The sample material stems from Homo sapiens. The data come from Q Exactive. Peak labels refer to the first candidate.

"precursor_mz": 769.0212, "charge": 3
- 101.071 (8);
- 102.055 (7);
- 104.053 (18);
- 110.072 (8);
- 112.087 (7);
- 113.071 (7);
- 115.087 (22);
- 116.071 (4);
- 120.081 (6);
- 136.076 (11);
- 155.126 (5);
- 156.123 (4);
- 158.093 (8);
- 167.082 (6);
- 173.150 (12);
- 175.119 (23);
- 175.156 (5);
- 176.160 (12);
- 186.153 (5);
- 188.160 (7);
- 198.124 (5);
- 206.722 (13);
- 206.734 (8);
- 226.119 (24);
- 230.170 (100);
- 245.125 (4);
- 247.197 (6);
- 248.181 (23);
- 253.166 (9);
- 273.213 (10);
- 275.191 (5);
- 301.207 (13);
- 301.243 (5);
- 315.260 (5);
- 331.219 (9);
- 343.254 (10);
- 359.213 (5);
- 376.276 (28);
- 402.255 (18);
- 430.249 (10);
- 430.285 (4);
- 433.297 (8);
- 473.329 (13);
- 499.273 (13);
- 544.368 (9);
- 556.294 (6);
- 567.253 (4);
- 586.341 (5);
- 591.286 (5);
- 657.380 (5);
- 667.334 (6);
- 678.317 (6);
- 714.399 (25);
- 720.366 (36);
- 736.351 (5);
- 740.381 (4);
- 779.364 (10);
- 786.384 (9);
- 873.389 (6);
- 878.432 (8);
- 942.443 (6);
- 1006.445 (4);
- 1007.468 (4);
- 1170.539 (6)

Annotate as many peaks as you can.
175.12: y(1)+, 591.29: y(7)+, 678.32: y(8)+, 779.36: y(9)+, 878.43: y(10)+, 1007.47: y(11)+, 1170.54: y(12)+, 720.37: y(14)++, 301.21: b(1)+, 430.25: b(2)+, 158.09: y(1)-NH3+, 245.13: y(2)-NH3+, 499.27: b(3)-H3PO4+, 556.29: b(4)-H3PO4+, 273.21: a(1)+, 402.26: a(2)+, 102.06: imm(E), 112.09: imm(R-NH3), 136.08: imm(Y), 230.17: intact tag

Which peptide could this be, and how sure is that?
(+229.16)-AES(+79.97)GPDLRYEVTSGGGGTSR, probable, 90%

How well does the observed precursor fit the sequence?
m/z calculated: 769.0268. Resulting error: -7.3 ppm.